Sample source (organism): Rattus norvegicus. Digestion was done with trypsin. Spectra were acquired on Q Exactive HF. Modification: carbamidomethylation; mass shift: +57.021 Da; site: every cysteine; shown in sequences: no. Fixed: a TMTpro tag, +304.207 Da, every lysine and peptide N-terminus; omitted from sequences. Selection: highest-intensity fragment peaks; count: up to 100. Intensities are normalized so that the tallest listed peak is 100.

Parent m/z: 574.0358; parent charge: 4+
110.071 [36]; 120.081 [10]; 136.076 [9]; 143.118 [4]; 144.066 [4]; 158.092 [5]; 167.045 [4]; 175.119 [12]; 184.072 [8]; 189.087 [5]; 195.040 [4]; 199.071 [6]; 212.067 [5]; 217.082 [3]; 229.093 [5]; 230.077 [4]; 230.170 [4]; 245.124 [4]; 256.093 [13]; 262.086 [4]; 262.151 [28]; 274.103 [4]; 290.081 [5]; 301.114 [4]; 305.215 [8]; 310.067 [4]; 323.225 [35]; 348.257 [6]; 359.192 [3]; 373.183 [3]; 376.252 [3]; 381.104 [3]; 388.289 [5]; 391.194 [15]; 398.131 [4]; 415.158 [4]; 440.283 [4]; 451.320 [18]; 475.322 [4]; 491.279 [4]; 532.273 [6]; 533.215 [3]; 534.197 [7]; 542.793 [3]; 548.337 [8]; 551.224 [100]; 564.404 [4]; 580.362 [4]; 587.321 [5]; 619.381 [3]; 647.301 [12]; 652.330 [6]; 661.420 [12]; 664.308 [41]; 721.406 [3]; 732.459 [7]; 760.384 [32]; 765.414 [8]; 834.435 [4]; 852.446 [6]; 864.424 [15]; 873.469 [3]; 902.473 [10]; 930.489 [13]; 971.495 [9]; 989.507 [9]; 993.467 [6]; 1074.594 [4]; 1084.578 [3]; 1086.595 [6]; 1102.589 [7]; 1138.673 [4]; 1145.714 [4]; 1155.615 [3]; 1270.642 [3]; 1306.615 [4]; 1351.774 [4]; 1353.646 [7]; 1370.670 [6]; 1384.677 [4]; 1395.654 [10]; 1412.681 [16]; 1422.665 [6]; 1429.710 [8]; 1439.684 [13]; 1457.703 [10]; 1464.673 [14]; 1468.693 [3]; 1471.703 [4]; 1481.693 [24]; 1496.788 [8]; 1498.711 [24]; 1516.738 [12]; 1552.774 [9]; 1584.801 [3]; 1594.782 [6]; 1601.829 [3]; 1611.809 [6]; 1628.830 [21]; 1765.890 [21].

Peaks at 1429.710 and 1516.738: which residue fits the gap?
For a gap of 87.028, the match is serine (S), with residue mass 87.032.

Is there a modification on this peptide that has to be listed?
No, none.

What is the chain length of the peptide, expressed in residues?
Peptide length = 17 residues.

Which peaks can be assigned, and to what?
110.071 is Imm-H; 158.092 is y1-NH3+; 175.119 is y1+; 245.124 is y2-NH3+; 262.151 is y2+; 301.114 is internal NDA; 305.215 is tag ion; 373.183 is y3-H2O+; 391.194 is y3+; 533.215 is y4-H2O+; 534.197 is y4-NH3+; 551.224 is y4+; 664.308 is y5+; 864.424 is y7+; 993.467 is y8+; 1306.615 is y11-H2O+; 1412.681 is b10-NH3+; 1429.710 is b10+; 1516.738 is b11+; 1611.809 is b12-H2O+

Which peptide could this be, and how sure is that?
NNDALHMSLESLICESR, very strong, 99%

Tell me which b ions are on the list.
b10 and b11.

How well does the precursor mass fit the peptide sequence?
The expected m/z is 574.0364, making the error -1.0 ppm.